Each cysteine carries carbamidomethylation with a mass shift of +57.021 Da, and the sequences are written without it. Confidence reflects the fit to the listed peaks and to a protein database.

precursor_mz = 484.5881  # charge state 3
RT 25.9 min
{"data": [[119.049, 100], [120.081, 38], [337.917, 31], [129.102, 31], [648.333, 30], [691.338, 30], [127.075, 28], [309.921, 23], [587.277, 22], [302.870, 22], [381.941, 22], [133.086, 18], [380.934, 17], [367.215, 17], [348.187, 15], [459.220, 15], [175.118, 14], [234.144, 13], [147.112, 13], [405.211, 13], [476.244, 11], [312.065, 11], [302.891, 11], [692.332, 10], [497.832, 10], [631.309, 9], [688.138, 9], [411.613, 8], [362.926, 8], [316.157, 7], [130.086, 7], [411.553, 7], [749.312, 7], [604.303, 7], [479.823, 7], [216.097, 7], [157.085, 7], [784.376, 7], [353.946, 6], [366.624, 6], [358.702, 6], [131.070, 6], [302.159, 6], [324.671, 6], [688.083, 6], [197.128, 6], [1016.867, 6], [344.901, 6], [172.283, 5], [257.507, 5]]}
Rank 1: KKEFDISQQNSK - 0.99
Theoretical neutral mass: 1450.7416 Da; Precursor mass error: +0.6 ppm; Explained intensity: 37%; Bonds covered: 8 of 11; From protein: Myosin-6 (Myh6, Q02566); Order not fixed by the main ion series: E3-D5
Ions assigned: 120.081 immonium F, 129.102 b2(2+), 648.333 b5, 691.338 y6, 587.277 y5-NH3, 348.187 y3, 459.220 y4-NH3, 234.144 y2, 147.112 y1, 405.211 KEF internal, 476.244 y4, 631.309 b5-NH3, 316.157 b5-NH3(2+), 130.086 y1-NH3, 604.303 y5, 324.671 b5(2+)

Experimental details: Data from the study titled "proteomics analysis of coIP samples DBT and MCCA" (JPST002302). The sample under study is from Mus musculus. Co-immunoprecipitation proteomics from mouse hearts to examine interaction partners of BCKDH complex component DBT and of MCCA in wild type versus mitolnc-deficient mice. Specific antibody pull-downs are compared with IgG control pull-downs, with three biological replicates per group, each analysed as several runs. Recorded for this sample: genotype: wild type; treatment: IgG control pull-down. Protein digestion was performed with trypsin. Instrument used: Q Exactive. Fragmentation used: HCD.